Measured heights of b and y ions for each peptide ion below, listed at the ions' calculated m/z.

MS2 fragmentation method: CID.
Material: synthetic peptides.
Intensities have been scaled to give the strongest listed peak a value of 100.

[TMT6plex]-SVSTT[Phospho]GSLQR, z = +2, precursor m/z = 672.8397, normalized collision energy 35
303.178 5 y2+
317.202 6 b1+
416.262 21 y3+
503.294 10 y4+
514.742 1 y9++
560.315 100 y5+
604.350 9 b4+
741.329 2 y6+
785.364 3 b5+
842.377 3 y7+
929.409 7 y8+
1028.477 3 y9+
1042.502 2 b8+
1170.561 5 b9+

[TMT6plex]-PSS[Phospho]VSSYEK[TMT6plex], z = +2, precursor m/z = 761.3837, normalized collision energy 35
376.276 45 y1+
414.255 17 b2+
471.261 2 y6++
505.318 23 y2+
554.760 11 y7++
581.253 5 b3+
668.382 30 y3+
680.322 9 b4+
755.414 15 y4+
842.446 89 y5+
854.386 2 b6+
941.514 100 y6+
1017.449 3 b7+
1108.512 10 y7+
1146.492 21 b8+
1195.545 7 y8+

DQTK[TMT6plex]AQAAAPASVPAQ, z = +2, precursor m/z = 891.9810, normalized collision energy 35
315.166 48 y3+
414.235 5 y4+
501.267 2 y5+
557.806 4 b9++
572.304 2 y6+
606.333 8 b10++
641.851 8 b11++
669.357 50 y7+
685.367 3 b12++
702.398 3 b4+
719.914 3 y13++
734.901 33 b13++
740.394 17 y8+
770.438 9 y14++
773.435 4 b5+
783.428 11 b14++
811.431 11 y9+
818.946 35 b15++
834.468 2 y15++
882.468 4 y10+
901.494 5 b6+
972.531 6 b7+
1010.527 2 y11+
1043.568 21 b8+
1081.564 2 y12+
1114.605 70 b9+
1211.658 2 b10+
1282.695 8 b11+
1369.727 6 b12+
1468.796 100 b13+

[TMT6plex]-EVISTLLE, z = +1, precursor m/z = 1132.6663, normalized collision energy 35
359.213 9 b1+
458.281 19 b2+
571.365 29 b3+
658.397 19 b4+
759.445 40 b5+
872.529 91 b6+
985.613 100 b7+

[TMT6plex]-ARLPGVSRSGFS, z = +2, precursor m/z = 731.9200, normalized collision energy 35
301.207 6 b1+
397.172 1 y4+
398.701 2 y8++
412.271 3 b6++
447.227 1 y9++
455.787 3 b7++
457.308 23 b2+
503.769 4 y10++
533.838 20 b8++
553.273 16 y5+
570.393 12 b3+
577.354 6 b9++
581.820 16 y11++
605.865 10 b10++
640.305 5 y6+
667.445 5 b4+
679.399 69 b11++
724.467 100 b5+
739.373 1 y7+
796.395 4 y8+
823.535 6 b6+
893.448 46 y9+
910.567 4 b7+
1006.532 32 y10+
1162.633 7 y11+

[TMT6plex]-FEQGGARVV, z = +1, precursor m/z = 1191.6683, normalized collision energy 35
373.256 1 y3+
377.239 6 b1+
444.293 2 y4+
501.314 2 y5+
506.281 20 b2+
558.336 9 y6+
634.340 20 b3+
686.394 97 y7+
691.361 11 b4+
748.383 22 b5+
815.437 7 y8+
819.420 34 b6+
975.521 100 b7+
1074.589 43 b8+